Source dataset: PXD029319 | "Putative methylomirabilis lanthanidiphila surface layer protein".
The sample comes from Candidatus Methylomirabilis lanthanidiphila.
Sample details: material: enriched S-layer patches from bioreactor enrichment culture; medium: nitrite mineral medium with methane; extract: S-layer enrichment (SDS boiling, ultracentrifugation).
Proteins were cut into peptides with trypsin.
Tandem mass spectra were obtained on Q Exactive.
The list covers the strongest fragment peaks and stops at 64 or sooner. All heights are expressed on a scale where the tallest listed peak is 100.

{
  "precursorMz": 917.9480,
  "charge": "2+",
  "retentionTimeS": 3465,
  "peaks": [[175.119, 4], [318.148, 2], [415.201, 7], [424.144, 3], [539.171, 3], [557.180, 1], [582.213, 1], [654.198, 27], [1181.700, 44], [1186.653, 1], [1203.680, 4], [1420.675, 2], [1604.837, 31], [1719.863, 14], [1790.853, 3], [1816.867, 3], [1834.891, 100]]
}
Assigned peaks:
- y1, 175.119
- y12, 1181.700
- y17, 1604.837
- y18, 1719.863
- b7, 654.198
- precursor, 1834.891
Best hit: DDGATGDPVQVTGLALGAR with a sodium ion in place of a proton (+21.982 Da) (unlocalised), low
Precursor neutral mass: 1833.881 Da